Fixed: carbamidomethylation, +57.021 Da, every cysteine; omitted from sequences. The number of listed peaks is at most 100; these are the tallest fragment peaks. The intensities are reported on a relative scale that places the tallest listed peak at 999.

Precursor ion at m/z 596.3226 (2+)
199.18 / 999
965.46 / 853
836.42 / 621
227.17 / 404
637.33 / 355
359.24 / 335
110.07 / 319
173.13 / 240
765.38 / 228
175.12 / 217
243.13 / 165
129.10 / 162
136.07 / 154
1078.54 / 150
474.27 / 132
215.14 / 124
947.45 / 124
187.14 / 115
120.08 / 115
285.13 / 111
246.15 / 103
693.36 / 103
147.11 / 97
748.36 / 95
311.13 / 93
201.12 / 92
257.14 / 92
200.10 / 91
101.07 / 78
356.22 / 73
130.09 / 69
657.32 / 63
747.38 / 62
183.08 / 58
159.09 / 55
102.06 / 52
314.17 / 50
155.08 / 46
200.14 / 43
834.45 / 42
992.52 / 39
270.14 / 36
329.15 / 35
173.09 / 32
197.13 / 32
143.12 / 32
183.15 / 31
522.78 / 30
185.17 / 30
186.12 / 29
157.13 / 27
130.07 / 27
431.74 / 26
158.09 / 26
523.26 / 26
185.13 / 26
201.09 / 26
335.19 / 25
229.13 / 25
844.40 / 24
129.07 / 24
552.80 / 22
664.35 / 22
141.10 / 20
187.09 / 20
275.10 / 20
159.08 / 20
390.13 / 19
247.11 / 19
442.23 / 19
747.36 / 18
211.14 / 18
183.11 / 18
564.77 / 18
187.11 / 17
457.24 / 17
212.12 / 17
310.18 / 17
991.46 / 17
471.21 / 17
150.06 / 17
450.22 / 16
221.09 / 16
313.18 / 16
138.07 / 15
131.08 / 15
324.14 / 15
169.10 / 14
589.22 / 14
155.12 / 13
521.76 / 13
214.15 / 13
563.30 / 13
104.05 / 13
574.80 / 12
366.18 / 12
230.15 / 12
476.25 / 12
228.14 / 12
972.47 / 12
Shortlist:
* ILEAQYDIAR - 99%
PTMs: none
Mass error: +0.9 ppm
Cleavages seen: 9 of 9
Observed mass: 1190.631 Da
Peak labels: Imm-Q (101.07); Imm-E (102.06); Imm-Y (136.07); int IA-CO (157.13); y1-NH3+ (158.09); int EA-CO (173.09); y1+ (175.12); int EA-H2O (183.08); int IA (185.13); a2+ (199.18); int AQ (200.10); int EA (201.09); int LE-CO (215.14); b2+ (227.17); y2-NH3+ (229.13); int LE (243.13); y2+ (246.15); int EAQ-H2O (311.13); int LEA (314.17); int EAQ (329.15); b3+ (356.22); y3+ (359.24); int LEAQ (442.23); y4-NH3+ (457.24); y4+ (474.27); y5+ (637.33); y6-H2O+ (747.38); y6-NH3+ (748.36); y6+ (765.38); y7+ (836.42); y8-H2O+ (947.45); y8+ (965.46); y9+ (1078.54)

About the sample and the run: Cleavage enzyme: trypsin. Instrument of acquisition: Q Exactive. Charge deconvolution was applied to those fragments whose charge was readable.